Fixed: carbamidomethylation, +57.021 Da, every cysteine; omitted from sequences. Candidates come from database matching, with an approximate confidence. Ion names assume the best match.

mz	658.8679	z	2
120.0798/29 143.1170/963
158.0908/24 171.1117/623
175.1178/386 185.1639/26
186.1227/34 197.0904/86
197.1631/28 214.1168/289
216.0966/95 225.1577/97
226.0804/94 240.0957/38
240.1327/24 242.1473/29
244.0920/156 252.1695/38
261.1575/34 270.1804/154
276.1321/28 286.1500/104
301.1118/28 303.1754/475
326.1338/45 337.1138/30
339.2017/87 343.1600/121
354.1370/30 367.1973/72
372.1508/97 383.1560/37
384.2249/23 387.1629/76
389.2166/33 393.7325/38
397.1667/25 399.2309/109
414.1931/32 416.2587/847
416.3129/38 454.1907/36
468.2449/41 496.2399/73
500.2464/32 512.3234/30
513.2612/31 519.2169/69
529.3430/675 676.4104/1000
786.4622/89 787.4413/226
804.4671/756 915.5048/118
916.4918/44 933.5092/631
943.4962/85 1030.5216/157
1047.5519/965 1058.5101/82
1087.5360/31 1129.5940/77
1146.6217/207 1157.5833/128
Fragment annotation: 175.1178 [y1] | 303.1754 [y2] | 416.2587 [y3] | 529.3430 [y4] | 676.4104 [y5] | 804.4671 [y6] | 933.5092 [y7] | 1047.5519 [y8] | 1146.6217 [y9] | 171.1117 [b2] | 270.1804 [b3] | 384.2249 [b4] | 513.2612 [b5] | 158.0908 [y1-17] | 286.1500 [y2-17] | 399.2309 [y3-17] | 787.4413 [y6-17] | 915.5048 [y7-18] | 1030.5216 [y8-17] | 1129.5940 [y9-17] | 252.1695 [b3-18] | 367.1973 [b4-17] | 496.2399 [b5-17] | 143.1170 [a2] | 186.1227 [int VN-28] | 214.1168 [int VN] | 216.0966 [int NE-28] | 226.0804 [int NE-18] | 242.1473 [int LQ] | 244.0920 [int NE] | 261.1575 [int FL] | 276.1321 [int QF] | 343.1600 [int VNE] | 354.1370 [int NEQ-18] | 372.1508 [int NEQ] | 389.2166 [int QFL] | 519.2169 [int NEQF] | 120.0798 [immonium F]
Best candidate: GIVNEQFLLQR
Certainty: near certain
Modified residues: none
Formula: C59H97N17O17
Error: -2.7 ppm
Bonds covered: 9 of 10
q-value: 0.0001
Measured neutral mass: 1315.721 Da

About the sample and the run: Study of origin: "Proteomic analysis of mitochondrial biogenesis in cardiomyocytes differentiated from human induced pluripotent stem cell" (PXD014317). The study covers Homo sapiens and Mus musculus. Sample details: material: iPSC-derived cardiomyocytes; time: day 115 of differentiation; extract: mitochondria-enriched protein extract. Protease: trypsin. The data come from Q Exactive.